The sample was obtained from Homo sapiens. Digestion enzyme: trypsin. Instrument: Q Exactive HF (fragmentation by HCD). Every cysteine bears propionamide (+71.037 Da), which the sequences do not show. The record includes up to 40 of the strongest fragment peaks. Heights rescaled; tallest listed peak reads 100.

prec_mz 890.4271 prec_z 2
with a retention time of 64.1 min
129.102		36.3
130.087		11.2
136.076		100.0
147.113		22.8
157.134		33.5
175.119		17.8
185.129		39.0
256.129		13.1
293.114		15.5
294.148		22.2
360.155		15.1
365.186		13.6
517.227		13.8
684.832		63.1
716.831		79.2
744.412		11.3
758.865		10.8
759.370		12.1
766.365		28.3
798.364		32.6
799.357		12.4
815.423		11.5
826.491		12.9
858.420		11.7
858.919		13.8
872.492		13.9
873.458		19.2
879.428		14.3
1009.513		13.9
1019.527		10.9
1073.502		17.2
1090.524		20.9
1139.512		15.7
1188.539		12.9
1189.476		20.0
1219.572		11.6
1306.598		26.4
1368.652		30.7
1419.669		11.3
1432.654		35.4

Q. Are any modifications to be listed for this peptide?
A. Modified: yes (oxidation on M15).

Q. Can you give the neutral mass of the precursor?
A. Computed: 1778.840 Da. Method: (m/z − 1.00728) × 2.

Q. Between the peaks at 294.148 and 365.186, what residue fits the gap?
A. A residue mass of 71.037, that of alanine (A), matches the observed gap of 71.038.

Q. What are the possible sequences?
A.
1) AIYPFDGHNEGTLAM[+15.9949]K, probability 99%

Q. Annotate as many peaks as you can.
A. 136.076 immonium Y, 716.831 y13++, 684.832 y13-CH4SO++, 185.129 b2, 129.102 y1-H2O, 1432.654 y13, 157.134 a2, 798.364 y14++, 1368.652 y13-CH4SO, 766.365 y14-CH4SO++, 147.113 y1, 294.148 y2, 1073.502 y10, 360.155 int(PFD), 879.428 y8, 1009.513 y10-CH4SO, 858.919 precursor-CH4SO++ iso1, 365.186 y3, 1188.539 y11, 858.420 precursor-CH4SO++, 815.423 y8-CH4SO, 130.087 y1-NH3

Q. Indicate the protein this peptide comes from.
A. Formin-binding protein 1-like (FNBP1L, Q5T0N5), residues 545 to 560.

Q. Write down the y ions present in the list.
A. y1, y2, y3, y8, y10, y11, y13 and y14.